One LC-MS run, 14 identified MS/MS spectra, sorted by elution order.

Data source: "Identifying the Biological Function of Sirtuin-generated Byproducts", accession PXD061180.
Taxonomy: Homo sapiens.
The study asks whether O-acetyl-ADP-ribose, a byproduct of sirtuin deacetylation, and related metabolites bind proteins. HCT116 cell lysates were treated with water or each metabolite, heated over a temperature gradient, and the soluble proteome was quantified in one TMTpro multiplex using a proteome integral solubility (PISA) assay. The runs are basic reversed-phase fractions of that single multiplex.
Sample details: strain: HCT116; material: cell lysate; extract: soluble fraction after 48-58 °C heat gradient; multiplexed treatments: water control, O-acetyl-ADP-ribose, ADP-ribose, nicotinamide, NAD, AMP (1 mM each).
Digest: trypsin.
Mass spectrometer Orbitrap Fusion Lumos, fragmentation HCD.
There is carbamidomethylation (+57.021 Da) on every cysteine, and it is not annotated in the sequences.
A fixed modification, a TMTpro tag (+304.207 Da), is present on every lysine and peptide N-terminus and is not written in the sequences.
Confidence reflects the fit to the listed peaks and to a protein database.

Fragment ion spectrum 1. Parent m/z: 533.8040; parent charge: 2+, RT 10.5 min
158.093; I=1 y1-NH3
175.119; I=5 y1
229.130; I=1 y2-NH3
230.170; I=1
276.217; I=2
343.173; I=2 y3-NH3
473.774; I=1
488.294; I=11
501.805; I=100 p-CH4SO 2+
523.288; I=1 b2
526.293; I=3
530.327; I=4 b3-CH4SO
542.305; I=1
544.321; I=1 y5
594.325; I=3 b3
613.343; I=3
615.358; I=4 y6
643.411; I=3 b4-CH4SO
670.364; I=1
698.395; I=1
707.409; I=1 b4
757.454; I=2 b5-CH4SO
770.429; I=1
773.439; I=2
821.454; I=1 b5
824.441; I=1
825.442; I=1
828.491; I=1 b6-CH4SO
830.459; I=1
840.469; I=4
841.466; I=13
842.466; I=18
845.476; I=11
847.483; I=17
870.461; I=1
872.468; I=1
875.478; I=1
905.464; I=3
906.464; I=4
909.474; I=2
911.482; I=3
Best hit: M[Oxidation]AAINAR
Conf.: good
Could also be: none close
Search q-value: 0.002; Protein's organism: Homo sapiens; Residues whose order the peaks leave open: none

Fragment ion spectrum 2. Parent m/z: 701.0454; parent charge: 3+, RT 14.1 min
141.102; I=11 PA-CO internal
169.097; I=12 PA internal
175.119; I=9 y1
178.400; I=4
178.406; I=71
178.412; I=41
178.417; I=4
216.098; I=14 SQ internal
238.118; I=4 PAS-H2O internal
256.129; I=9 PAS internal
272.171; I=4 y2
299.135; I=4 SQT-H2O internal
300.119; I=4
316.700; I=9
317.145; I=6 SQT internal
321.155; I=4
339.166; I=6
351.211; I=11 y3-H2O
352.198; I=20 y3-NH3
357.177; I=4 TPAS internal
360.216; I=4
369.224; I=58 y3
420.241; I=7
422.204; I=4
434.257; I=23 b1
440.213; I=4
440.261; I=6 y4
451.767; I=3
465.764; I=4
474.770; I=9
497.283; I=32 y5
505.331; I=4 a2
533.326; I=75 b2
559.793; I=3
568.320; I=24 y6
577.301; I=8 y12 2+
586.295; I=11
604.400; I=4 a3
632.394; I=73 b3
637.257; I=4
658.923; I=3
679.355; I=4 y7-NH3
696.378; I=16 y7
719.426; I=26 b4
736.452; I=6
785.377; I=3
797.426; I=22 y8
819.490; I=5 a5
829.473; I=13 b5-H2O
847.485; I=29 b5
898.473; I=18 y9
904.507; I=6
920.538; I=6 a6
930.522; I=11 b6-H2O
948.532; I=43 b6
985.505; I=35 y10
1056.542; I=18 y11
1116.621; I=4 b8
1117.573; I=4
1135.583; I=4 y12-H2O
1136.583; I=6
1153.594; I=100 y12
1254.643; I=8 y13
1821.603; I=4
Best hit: EVVSQTPASTTQAGAPPR
Conf.: firm
Could also be: none close
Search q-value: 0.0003; Protein's organism: Homo sapiens; Residues whose order the peaks leave open: none

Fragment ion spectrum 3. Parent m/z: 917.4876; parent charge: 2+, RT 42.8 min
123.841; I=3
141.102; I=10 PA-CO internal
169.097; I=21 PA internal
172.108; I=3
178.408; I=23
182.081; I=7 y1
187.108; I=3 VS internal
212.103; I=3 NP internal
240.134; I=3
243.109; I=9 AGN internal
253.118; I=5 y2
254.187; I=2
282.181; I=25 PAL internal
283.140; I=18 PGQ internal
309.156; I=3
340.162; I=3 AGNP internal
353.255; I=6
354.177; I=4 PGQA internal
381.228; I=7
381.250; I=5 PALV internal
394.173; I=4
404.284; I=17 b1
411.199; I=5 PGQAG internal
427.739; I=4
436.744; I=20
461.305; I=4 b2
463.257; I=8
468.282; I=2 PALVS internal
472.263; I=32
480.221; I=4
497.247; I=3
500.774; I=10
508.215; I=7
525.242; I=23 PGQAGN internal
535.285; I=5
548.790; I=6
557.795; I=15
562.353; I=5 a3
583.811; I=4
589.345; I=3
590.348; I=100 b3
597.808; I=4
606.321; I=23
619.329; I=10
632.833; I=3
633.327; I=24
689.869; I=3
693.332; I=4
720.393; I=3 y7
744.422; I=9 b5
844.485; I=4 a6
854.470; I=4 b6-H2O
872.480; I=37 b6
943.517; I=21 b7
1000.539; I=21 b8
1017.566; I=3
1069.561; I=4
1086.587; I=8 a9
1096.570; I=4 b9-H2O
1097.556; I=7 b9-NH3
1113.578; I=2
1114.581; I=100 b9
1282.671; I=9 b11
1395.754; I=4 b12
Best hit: VGEPGQAGNPALVSAY
Conf.: firm
Could also be: none close
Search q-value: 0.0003; Protein's organism: Homo sapiens; Residues whose order the peaks leave open: P4-G5, P10-A11, V13-S14

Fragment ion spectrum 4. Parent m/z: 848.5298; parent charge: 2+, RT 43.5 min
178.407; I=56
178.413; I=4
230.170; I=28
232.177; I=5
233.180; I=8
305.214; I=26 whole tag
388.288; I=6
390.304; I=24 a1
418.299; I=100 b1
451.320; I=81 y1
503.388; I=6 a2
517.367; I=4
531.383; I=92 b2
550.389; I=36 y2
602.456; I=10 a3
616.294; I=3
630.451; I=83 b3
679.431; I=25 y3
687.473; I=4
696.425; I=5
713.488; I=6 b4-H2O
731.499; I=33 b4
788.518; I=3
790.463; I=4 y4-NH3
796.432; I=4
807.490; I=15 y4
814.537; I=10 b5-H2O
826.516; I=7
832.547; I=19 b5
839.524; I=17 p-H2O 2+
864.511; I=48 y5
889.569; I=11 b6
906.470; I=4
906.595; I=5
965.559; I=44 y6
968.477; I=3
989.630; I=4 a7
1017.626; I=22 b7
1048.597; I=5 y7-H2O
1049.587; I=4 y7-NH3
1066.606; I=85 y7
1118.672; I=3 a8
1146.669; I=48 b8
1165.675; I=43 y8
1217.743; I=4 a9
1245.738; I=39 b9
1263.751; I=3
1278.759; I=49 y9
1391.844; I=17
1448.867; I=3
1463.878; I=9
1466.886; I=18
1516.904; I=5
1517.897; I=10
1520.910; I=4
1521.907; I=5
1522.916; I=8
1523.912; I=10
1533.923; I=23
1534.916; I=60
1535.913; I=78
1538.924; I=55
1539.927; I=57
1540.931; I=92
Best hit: LLVTTGQEVK
Conf.: firm
Could also be: none close
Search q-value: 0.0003; Protein's organism: Homo sapiens; Residues whose order the peaks leave open: none

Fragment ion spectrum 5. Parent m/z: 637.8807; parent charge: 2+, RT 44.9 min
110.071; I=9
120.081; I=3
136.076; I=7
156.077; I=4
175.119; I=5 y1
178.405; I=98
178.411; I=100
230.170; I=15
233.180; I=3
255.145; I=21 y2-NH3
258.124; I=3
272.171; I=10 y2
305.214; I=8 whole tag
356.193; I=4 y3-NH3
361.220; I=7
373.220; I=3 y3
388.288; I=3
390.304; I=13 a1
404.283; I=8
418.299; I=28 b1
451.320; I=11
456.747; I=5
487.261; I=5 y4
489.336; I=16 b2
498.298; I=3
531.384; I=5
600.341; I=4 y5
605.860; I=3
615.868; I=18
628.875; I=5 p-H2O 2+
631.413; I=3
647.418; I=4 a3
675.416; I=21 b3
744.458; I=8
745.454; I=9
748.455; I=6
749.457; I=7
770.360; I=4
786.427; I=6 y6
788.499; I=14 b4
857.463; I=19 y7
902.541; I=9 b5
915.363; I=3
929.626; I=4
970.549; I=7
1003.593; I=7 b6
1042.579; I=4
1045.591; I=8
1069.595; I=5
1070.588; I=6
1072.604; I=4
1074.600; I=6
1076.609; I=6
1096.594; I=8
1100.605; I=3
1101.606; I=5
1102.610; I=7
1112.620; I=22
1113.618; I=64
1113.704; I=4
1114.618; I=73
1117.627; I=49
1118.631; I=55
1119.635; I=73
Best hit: LAWINTPR
Conf.: firm
Could also be: none close
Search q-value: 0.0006; Residues whose order the peaks leave open: none

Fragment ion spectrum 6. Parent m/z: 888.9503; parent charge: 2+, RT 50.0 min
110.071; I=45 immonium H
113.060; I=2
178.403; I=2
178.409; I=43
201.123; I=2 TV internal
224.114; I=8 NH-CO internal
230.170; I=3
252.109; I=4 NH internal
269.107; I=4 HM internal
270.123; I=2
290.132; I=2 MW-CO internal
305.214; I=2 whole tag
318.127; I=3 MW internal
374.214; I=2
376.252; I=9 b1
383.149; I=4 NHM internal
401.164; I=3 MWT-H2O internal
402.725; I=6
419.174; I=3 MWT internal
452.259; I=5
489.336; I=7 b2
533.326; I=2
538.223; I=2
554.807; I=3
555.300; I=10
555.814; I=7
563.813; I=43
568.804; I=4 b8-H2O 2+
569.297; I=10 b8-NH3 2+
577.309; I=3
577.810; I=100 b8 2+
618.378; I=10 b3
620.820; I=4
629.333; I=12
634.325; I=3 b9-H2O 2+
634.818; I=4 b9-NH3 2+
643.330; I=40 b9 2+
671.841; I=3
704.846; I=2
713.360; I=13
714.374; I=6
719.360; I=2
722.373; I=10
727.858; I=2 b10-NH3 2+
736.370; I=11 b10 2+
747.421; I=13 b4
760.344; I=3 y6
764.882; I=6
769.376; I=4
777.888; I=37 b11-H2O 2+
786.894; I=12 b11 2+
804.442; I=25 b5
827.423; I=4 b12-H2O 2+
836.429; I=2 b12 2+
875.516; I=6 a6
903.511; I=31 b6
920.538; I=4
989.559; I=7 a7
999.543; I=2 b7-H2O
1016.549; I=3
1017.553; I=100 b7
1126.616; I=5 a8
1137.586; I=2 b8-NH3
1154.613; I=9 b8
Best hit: AIEEGVNHMWTVS
Conf.: firm
Could also be: none close
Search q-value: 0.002; Residues whose order the peaks leave open: none

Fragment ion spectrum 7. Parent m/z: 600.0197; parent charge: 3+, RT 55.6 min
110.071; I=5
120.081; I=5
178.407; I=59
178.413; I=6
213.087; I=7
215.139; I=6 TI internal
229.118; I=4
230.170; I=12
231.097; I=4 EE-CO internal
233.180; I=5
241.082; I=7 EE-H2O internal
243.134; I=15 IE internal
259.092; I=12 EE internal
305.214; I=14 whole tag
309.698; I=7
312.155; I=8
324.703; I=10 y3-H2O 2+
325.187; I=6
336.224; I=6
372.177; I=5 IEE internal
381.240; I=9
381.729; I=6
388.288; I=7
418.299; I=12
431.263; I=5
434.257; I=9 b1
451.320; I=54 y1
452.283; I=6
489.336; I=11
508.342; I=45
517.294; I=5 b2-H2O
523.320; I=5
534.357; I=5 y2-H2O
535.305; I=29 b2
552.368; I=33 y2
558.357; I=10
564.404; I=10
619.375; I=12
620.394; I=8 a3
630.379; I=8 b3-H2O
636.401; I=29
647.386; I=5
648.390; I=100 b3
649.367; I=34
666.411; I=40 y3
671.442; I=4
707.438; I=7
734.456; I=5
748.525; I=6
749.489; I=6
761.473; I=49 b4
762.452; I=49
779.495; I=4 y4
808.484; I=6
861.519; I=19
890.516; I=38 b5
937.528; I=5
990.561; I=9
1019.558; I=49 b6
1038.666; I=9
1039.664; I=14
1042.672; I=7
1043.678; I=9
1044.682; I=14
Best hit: ETIIEELNTK
Conf.: firm
Could also be: none close
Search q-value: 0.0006; Protein's organism: Homo sapiens; Residues whose order the peaks leave open: none

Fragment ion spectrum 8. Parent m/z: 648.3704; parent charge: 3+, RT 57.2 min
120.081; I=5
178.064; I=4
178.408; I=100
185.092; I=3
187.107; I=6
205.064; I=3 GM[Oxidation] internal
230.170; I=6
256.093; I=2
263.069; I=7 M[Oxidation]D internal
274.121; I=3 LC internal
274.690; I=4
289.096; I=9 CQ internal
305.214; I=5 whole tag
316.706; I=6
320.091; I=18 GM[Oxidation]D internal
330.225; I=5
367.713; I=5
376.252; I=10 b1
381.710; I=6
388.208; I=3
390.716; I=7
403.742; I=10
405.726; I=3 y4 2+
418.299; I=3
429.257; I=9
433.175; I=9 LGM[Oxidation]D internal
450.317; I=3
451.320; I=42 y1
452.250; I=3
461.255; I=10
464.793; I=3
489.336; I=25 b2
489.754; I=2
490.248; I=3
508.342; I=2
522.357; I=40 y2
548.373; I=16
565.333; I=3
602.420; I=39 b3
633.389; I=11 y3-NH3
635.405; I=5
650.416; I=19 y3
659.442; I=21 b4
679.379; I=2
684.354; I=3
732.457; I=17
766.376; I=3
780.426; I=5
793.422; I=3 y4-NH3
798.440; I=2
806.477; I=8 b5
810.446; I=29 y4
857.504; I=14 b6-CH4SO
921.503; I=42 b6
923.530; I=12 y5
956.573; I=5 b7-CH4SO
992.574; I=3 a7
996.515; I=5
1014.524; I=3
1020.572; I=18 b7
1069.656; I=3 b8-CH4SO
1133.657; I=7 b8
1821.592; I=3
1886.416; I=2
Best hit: AILGM[Oxidation]DVLCQAK
Conf.: firm
Could also be: none close
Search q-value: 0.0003; Residues whose order the peaks leave open: none

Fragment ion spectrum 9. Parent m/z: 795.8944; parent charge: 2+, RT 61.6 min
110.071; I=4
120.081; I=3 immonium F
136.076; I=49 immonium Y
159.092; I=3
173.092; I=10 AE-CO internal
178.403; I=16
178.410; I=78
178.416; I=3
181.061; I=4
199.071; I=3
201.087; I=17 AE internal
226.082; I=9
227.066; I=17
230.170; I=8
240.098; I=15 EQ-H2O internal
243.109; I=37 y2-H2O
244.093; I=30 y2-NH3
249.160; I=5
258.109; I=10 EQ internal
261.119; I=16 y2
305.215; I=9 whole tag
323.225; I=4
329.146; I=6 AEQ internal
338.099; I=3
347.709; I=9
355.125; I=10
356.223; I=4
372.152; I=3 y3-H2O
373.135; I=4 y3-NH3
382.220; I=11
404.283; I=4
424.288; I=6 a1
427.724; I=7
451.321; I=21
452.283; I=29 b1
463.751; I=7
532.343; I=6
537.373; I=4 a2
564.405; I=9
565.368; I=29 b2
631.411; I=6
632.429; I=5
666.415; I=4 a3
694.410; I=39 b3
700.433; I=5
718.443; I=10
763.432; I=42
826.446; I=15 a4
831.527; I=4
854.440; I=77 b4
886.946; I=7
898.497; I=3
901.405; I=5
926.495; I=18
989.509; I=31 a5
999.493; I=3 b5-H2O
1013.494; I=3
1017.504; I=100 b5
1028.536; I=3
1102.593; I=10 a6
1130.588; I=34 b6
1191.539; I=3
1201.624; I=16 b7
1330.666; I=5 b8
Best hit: FIECYIAEQN
Conf.: firm
Could also be: none close
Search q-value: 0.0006; Protein's organism: Homo sapiens; Residues whose order the peaks leave open: Q9-N10

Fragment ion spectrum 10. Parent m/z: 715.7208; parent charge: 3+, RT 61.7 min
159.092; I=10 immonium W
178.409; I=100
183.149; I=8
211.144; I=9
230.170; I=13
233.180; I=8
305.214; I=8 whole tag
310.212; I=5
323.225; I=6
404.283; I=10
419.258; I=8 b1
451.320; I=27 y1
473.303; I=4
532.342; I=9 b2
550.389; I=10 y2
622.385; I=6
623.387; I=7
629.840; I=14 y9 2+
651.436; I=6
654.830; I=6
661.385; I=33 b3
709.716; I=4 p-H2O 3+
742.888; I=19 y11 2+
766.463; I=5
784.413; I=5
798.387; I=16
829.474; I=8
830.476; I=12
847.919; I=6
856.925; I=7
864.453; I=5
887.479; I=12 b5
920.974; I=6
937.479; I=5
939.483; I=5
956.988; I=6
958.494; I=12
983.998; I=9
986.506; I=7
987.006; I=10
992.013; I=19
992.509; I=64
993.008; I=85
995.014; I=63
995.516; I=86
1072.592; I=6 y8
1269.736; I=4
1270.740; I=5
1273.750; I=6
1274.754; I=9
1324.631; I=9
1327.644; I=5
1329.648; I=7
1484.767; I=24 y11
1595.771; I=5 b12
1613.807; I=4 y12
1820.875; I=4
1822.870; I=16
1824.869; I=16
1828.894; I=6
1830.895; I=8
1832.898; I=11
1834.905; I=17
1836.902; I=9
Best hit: NLEPEWAAAASEVK, carrying a sodium ion in place of a proton (+21.982 Da) at an undetermined site
Conf.: good
Could also be: none close
Protein's organism: Homo sapiens

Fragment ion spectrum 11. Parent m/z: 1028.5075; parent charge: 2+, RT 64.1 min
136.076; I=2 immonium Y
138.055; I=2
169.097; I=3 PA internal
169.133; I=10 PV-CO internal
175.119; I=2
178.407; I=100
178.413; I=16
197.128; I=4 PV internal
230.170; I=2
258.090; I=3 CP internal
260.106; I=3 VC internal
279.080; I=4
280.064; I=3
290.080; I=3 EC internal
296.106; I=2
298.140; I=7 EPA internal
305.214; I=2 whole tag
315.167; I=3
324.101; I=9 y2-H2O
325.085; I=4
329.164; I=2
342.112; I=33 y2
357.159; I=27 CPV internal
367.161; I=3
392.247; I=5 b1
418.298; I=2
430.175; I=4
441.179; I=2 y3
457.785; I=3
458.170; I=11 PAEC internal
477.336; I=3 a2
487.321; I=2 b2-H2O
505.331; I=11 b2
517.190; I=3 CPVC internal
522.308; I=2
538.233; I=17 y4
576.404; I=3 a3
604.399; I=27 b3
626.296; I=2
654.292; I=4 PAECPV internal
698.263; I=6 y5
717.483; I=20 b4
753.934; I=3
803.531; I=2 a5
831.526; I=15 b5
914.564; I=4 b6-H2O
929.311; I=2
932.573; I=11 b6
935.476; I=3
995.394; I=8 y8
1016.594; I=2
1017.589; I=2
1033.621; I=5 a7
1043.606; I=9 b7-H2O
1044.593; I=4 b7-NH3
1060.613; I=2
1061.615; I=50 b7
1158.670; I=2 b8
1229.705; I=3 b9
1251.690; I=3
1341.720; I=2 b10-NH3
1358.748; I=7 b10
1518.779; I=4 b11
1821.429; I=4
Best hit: SLVLNTEPAECPVCY
Conf.: firm
Could also be: none close
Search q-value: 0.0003; Protein's organism: Homo sapiens; Residues whose order the peaks leave open: C14-Y15

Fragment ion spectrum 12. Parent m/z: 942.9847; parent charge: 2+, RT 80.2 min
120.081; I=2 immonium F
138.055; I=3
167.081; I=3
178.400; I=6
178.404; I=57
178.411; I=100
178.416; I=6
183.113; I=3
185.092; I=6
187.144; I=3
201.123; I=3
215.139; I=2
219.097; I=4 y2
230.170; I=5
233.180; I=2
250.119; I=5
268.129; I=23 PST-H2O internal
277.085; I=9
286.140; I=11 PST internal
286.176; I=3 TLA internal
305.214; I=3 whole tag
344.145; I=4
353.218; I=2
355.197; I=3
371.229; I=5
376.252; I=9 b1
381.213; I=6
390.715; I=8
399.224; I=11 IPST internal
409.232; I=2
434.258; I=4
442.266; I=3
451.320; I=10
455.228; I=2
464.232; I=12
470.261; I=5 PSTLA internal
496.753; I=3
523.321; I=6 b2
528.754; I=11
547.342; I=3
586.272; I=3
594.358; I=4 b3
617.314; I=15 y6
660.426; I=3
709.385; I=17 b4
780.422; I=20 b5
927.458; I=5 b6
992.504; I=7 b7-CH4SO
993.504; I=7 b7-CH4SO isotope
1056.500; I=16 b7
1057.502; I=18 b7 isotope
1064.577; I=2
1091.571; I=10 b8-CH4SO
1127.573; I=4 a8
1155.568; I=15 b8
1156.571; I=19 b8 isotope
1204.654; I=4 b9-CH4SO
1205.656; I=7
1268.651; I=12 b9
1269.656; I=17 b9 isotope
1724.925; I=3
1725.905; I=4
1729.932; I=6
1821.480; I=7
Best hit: AFADAM[Oxidation]EVIPSTLAE
Conf.: firm
Could also be: none close
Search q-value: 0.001; Protein's organism: Homo sapiens; Residues whose order the peaks leave open: P10-L13, A14-E15

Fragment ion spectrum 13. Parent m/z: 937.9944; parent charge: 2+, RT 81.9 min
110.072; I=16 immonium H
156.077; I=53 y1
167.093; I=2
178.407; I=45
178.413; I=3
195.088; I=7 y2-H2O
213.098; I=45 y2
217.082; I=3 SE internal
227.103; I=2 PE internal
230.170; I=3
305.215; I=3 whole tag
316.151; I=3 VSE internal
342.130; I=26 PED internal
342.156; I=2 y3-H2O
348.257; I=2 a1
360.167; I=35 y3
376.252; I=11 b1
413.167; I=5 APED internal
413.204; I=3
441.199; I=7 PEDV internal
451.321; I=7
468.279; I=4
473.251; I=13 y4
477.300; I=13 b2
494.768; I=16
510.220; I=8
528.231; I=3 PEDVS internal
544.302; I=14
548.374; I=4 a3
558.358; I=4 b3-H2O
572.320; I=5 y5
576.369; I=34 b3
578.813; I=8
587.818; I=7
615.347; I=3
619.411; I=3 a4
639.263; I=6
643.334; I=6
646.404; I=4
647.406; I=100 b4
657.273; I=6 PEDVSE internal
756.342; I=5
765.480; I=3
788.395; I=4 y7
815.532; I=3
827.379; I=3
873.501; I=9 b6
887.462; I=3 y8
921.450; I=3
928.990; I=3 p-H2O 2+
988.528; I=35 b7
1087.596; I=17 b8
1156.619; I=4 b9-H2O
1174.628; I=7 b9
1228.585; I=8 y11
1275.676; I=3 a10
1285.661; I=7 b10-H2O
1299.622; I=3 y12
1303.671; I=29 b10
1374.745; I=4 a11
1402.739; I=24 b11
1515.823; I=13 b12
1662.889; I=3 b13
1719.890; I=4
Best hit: ATVAPEDVSEVIFGH
Conf.: firm
Could also be: none close
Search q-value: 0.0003; Protein's organism: Homo sapiens; Residues whose order the peaks leave open: P5-E6

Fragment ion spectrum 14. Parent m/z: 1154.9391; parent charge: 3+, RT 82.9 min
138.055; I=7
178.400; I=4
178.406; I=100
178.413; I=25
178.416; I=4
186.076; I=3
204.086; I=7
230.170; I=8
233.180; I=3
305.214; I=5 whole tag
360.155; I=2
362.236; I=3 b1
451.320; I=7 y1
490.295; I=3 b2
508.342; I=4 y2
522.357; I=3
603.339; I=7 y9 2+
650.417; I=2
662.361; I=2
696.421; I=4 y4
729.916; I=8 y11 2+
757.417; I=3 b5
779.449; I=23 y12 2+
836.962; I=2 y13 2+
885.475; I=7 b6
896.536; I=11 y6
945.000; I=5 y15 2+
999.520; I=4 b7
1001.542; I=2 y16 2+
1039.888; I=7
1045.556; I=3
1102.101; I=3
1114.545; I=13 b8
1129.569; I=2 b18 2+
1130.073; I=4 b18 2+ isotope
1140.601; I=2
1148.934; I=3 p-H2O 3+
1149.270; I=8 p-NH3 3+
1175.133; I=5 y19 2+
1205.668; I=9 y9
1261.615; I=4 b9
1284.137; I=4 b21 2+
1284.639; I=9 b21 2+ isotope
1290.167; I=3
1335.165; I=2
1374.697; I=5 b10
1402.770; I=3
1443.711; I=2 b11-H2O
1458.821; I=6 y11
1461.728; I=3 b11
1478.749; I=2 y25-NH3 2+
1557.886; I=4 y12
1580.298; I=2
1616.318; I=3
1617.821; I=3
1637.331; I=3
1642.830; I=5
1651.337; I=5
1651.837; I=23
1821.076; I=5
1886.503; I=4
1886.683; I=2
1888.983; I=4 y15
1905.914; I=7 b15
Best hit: GQD[Dehydrated]GLQNDFLSISEDVPRPPDTVSTGK
Conf.: good
Could also be: none close
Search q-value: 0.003; Protein's organism: Homo sapiens; Residues whose order the peaks leave open: D3-L5, S13-E14, P17-R18, P19-D21, T22-V23, S24-T25